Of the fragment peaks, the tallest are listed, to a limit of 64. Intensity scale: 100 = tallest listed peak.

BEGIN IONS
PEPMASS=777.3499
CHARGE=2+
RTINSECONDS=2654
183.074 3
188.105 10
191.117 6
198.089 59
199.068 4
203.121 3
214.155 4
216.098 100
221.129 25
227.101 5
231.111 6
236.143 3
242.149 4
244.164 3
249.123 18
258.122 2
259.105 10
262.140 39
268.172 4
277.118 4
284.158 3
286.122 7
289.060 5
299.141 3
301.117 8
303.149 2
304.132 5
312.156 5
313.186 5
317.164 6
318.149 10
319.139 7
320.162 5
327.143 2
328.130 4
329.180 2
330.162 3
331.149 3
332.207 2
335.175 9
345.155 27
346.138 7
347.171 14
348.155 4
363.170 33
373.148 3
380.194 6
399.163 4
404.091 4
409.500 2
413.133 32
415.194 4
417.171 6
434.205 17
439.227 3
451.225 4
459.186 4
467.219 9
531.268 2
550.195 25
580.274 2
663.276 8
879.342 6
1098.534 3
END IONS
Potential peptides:
* NTFAQLSELHC[Trioxidation]DK, probability 50%
Assigned peaks: 188.105 [a2] | 198.089 [b2-H2O] | 199.068 [b2-NH3] | 214.155 [internal-QL-CO] | 216.098 [b2] | 221.129 [internal-TF-CO] | 231.111 [internal-TF-H2O] | 242.149 [internal-QL] | 249.123 [internal-TF] | 262.140 [y2] | 289.060 [internal-HC[Trioxidation]] | 313.186 [internal-AQL] | 320.162 [internal-TFA] | 329.180 [internal-QLS] | 335.175 [a3] | 345.155 [b3-H2O] | 346.138 [b3-NH3] | 347.171 [internal-FAQ] | 363.170 [b3] | 380.194 [internal-ELH] | 404.091 [internal-HC[Trioxidation]D] | 413.133 [y3] | 417.171 [b4-NH3] | 434.205 [b4] | 550.195 [y4] | 663.276 [y5] | 879.342 [y7]

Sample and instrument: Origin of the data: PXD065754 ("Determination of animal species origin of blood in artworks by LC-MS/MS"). Sample details: extract: tryptic peptide digest. The peptides result from digestion with trypsin. Which instrument? timsTOF HT.